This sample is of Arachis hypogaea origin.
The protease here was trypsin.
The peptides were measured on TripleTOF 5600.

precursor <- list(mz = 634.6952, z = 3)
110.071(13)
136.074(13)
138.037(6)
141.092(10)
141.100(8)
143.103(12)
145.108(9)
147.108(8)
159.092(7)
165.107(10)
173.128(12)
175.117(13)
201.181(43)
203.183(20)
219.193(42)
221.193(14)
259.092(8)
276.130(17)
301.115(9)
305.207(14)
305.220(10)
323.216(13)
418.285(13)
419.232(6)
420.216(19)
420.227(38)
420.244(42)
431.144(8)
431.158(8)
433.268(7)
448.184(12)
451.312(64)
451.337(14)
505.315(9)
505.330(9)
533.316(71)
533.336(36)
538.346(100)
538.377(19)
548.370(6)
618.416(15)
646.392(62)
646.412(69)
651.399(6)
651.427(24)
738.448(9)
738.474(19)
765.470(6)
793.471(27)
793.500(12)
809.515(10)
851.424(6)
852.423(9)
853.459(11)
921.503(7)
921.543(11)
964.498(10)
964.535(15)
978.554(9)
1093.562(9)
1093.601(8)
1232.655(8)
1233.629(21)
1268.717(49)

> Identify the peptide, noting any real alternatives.
[+304.2054]-DLIFQGDASISK[+304.2054], probability 99%

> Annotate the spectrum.
301.115  internal-QGD
420.244  b1
448.184  internal-FQGD
451.312  y1
505.330  a2
533.316  b2
538.346  y2
618.416  a3
646.412  b3
651.427  y3
738.474  y4
793.471  b4
809.515  y5
921.543  b5
964.535  y7-NH3
978.554  b6
1093.601  b7
1233.629  b9-H2O

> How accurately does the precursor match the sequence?
Taking 634.6979 as the calculated m/z, the error equals -4.3 ppm.

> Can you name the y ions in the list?
y1, y2, y3, y4 and y5.

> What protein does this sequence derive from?
Legume lectin domain-containing protein (Ahy_A07g036504, A0A445CGB9), residues 18 to 29 (other genes whose proteins hold it: 1).

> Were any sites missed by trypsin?
It has none.